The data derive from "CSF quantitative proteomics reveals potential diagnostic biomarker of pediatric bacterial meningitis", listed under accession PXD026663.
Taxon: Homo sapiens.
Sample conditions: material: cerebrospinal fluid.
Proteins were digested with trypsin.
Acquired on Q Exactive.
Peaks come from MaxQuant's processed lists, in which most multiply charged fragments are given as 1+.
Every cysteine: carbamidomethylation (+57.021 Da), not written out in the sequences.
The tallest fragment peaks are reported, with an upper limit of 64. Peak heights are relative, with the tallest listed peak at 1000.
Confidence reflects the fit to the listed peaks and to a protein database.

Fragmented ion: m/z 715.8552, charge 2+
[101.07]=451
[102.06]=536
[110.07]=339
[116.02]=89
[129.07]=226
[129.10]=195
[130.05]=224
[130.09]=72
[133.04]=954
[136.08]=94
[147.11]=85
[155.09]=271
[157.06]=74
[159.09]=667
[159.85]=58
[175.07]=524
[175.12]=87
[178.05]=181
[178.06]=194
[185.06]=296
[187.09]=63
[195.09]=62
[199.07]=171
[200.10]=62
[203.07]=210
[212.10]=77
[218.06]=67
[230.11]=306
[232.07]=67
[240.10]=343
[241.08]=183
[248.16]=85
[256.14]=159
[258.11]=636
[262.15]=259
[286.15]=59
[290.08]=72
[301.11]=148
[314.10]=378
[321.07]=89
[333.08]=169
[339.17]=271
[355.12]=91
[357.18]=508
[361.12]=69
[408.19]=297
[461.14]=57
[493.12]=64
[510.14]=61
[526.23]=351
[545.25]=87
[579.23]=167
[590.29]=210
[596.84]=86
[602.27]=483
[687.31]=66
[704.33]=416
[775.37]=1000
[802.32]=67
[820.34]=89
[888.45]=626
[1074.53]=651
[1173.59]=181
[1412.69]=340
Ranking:
  QEVWLANGAAESR (99%)
Mods: none | Theoretical neutral mass: 1429.6950 Da | Intensity explained: 52% | Backbone bonds with an ion: 8 of 12 | Protein: Ribonuclease T2 (RNASET2, O00584) | Position in protein: 224-236 | Organism: Homo sapiens | Precursor neutral mass: 1429.696 Da
Assigned peaks:
101.07  a1
102.06  imm(E)
129.07  internal GA
159.09  imm(W)
175.12  y1
200.10  internal GAA
230.11  a2
240.10  b2-H2O
241.08  b2-NH3
258.11  b2
262.15  y2
286.15  internal VW
339.17  b3-H2O
357.18  b3
526.23  b4-NH3
590.29  y6
687.31  y7-NH3
704.33  y7
775.37  y8
888.45  y9
1074.53  y10
1173.59  y11